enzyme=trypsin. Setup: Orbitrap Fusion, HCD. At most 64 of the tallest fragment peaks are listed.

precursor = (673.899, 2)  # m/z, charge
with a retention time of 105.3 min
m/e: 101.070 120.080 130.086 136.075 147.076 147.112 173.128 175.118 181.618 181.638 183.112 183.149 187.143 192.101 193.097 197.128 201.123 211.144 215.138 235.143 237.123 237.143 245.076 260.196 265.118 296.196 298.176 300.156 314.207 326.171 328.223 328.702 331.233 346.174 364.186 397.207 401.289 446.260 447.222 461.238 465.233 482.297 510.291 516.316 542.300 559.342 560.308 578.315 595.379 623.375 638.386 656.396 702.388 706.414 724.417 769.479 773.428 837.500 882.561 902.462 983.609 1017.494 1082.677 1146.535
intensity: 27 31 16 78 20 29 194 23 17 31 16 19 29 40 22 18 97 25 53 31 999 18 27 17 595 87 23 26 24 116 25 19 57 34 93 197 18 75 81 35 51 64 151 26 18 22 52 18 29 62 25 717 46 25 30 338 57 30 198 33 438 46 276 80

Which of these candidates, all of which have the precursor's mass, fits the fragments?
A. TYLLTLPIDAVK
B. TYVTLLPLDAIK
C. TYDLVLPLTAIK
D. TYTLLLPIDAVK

Answer: B

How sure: secure
Peak identities:
- 130.086: y1-NH3+
- 136.075: immonium Y
- 147.112: y1+
- 173.128: VT-CO internal
- 183.112: VT-H2O internal
- 183.149: LP-CO internal
- 187.143: TL-CO internal
- 197.128: TL-H2O internal
- 201.123: VT internal
- 211.144: LP internal
- 215.138: TL internal
- 237.123: a2+
- 260.196: y2+
- 265.118: b2+
- 300.156: LDA internal
- 314.207: y3-NH3+
- 326.171: PLD internal
- 328.223: TLL internal
- 328.702: y6++
- 331.233: y3+
- 346.174: b3-H2O+
- 364.186: b3+
- 397.207: PLDA internal
- 446.260: y4+
- 447.222: b4-H2O+
- 465.233: b4+
- 510.291: PLDAI internal
- 559.342: y5+
- 560.308: b5-H2O+
- 578.315: b5+
- 623.375: y11++
- 638.386: y6-H2O+
- 656.396: y6+
- 769.479: y7+
- 882.561: y8+
- 983.609: y9+
- 1082.677: y10+